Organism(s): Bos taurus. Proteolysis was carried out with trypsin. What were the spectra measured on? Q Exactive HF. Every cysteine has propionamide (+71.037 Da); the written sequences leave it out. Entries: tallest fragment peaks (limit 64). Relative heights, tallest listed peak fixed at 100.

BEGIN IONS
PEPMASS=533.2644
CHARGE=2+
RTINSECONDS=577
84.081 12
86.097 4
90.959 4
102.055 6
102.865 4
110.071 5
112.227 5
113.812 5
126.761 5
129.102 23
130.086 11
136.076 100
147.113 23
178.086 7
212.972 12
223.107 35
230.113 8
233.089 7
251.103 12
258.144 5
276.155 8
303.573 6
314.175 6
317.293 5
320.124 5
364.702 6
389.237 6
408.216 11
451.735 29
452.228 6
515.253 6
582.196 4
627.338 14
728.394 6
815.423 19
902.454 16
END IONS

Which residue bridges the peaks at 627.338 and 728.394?
Subtraction gives 101.056, which matches the residue mass of threonine (T) (101.048).

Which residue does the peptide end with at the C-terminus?
K (lysine).

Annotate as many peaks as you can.
ion	m/z
imm(K-NH3)	84.081
imm(L/I)	86.097
imm(E)	102.055
imm(H)	110.071
y1-H2O+	129.102
y1-NH3+	130.086
imm(Y)	136.076
y1+	147.113
a2+	223.107
b2-H2O+	233.089
b2+	251.103
y2-H2O+	258.144
y2+	276.155
y5++	314.175
b3-H2O+	320.124
y6++	364.702
y3+	389.237
y7++	408.216
y8++	451.735
y5+	627.338
y6+	728.394
y7+	815.423
y8+	902.454

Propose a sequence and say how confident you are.
YSSTHTIEK
Assignment confidence: almost certain
Runners-up: none close

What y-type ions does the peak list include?
y1, y2, y3, y5, y6, y7 and y8.

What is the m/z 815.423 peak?
The annotation at m/z 815.423 is y7+, which stands for the last 7 residues (STHTIEK), charge 1+.

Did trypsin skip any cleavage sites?
Missed sites: 0.

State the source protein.
B-cell receptor-associated protein 29 (BCAP29, Q32KL9), residues 73 to 81.